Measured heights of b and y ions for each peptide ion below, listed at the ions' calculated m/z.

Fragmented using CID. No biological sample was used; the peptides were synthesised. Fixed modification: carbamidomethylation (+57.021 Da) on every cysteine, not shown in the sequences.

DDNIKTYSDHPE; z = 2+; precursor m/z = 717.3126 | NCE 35
231.061	5	b2
245.113	60	y2
345.104	30	b3
374.151	1	y6^2+
382.172	13	y3
458.188	21	b4
469.217	1	b8^2+
488.722	10	y8^2+
497.199	5	y4
545.264	6	y9^2+
584.231	25	y5
586.283	8	b5
595.260	30	b10^2+
602.286	60	y10^2+
643.786	9	b11^2+
659.799	75	y11^2+
687.331	17	b6
747.294	35	y6
848.342	100	y7
850.394	7	b7
937.426	3	b8
976.437	85	y8
1052.453	24	b9
1089.521	7	y9
1189.512	92	b10
1203.564	1	y10
1286.565	1	b11

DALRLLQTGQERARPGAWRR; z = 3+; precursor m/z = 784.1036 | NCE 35
228.632	1	b4^2+
259.153	1	y3^2+
285.174	1	b5^2+
300.155	1	b3
323.183	1	y5^2+
331.220	1	y2
341.716	1	b6^2+
371.709	1	y6^2+
449.760	1	y7^2+
456.257	2	b4
456.269	2	b8^2+
485.278	2	y8^2+
517.299	1	y3
563.329	8	y9^2+
569.341	1	b5
588.336	1	y4
613.330	1	b11^2+
645.358	1	y5
682.425	6	b6
691.381	5	b12^2+
691.879	5	y11^2+
720.390	18	y12^2+
726.900	100	b13^2+
742.411	5	y6
804.950	4	b14^2+
810.483	2	b7
834.943	1	y14^2+
853.476	1	b15^2+
881.987	1	b16^2+
891.485	1	y15^2+
898.512	1	y7
911.531	2	b8
917.506	3	b17^2+
948.027	4	y16^2+
968.552	1	b9
969.549	2	y8
1010.545	10	b18^2+
1088.596	63	b19^2+
1096.611	3	b10
1118.138	1	y19^2+
1125.650	1	y9
1225.654	6	b11
1254.693	1	y10
1381.755	1	b12
1382.751	1	y11
1439.773	1	y12
1452.792	1	b13
1540.820	1	y13
1608.893	1	b14
1705.946	1	b15

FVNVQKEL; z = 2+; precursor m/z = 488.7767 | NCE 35
247.144	30	b2
259.153	1	y4^2+
261.145	5	y2
358.708	3	b6^2+
361.187	19	b3
365.708	4	y6^2+
389.239	17	y3
415.243	4	y7^2+
423.229	59	b7^2+
460.255	21	b4
517.298	24	y4
588.314	13	b5
616.366	17	y5
716.409	14	b6
730.409	100	y6
829.478	4	y7
845.452	44	b7

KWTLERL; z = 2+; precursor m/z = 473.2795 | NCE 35
132.102	1	y1
265.160	1	b4^2+
288.203	6	y2
315.182	7	b2
316.192	2	y5^2+
329.682	1	b5^2+
407.732	40	b6^2+
409.232	9	y6^2+
416.229	8	b3
417.246	40	y3
529.313	1	b4
530.330	13	y4
631.377	75	y5
658.356	3	b5
814.457	35	b6
817.457	100	y6

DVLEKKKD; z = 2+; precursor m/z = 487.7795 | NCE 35
215.103	12	b2
262.140	7	y2
293.166	1	b5^2+
324.190	2	y5^2+
328.187	4	b3
357.213	2	b6^2+
380.732	15	y6^2+
390.235	7	y3
421.261	47	b7^2+
430.266	100	y7^2+
457.229	12	b4
518.330	23	y4
585.324	5	b5
647.372	13	y5
713.419	8	b6
760.456	14	y6
841.514	1	b7
859.525	1	y7

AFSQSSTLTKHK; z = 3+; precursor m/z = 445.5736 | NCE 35
147.113	1	y1
206.637	1	y3^2+
219.113	11	b2
257.161	1	y4^2+
284.172	1	y2
306.145	2	b3
313.703	1	y5^2+
407.743	3	y7^2+
412.267	2	y3
434.203	100	b4
451.259	2	y8^2+
513.314	1	y4
515.288	6	y9^2+
521.235	1	b5
526.275	2	b10^2+
558.804	52	y10^2+
594.804	4	b11^2+
626.398	1	y5
632.338	3	y11^2+
709.315	1	b7
727.446	1	y6
814.478	1	y7
822.399	1	b8
901.510	1	y8
923.447	1	b9

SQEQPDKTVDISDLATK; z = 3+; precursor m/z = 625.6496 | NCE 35
216.098	8	b2
248.160	2	y2
274.158	1	y5^2+
319.198	1	y3
345.140	5	b3
374.216	2	y7^2+
407.190	1	b7^2+
431.729	7	y8^2+
432.282	7	y4
457.714	7	b8^2+
473.199	12	b4
481.264	4	y9^2+
507.249	21	b9^2+
547.309	11	y5
564.762	32	b10^2+
570.252	2	b5
634.341	34	y6
664.820	5	b12^2+
685.279	2	b6
701.875	43	y13^2+
722.334	2	b13^2+
747.425	18	y7
765.904	12	y14^2+
778.876	1	b14^2+
813.374	6	b7
814.394	10	b15^2+
830.425	50	y15^2+
862.452	100	y8
894.455	1	y16^2+
914.421	8	b8
961.520	5	y9
1013.490	6	b9
1062.568	1	y10
1128.517	3	b10
1241.601	1	b11
1305.690	1	y12